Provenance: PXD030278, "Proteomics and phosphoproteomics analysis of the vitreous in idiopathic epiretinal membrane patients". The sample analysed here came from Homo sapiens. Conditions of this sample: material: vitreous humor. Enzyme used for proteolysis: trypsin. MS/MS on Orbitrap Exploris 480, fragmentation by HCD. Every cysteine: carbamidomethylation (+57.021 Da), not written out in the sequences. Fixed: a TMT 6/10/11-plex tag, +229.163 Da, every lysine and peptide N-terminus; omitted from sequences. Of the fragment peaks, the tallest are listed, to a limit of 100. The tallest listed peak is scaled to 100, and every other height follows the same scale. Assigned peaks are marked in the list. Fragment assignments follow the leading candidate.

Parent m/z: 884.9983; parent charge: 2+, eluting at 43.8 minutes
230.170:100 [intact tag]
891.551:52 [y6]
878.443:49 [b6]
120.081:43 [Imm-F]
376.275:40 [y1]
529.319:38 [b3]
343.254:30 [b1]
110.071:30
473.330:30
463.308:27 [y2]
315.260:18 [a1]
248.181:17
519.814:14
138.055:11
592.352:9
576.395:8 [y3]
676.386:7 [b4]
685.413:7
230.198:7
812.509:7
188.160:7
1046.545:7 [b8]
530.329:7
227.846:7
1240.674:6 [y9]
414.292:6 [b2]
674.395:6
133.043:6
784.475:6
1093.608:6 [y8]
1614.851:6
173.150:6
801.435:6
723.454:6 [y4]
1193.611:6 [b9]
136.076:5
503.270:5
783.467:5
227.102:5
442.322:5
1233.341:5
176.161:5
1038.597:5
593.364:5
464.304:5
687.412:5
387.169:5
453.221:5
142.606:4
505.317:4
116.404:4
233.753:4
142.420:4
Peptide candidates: {"IADFSDPAFISK": 0.99}
Modified residues: only the fixed ones
Elemental formula: C77[13C]8H131N15[15N]2O23
Calculated monoisotopic mass: 1767.9813 Da
Matched intensity: 62%
Cleavages seen: 9 of 11
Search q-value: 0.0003
Source protein: Heparin cofactor 2 (SERPIND1, P05546)
Residues: 250-261
Protein's organism: Homo sapiens
Precursor neutral mass: 1767.982 Da
Specificity: one end was not made by the enzyme
Residues the ladder does not order: S5-D6, P7-A8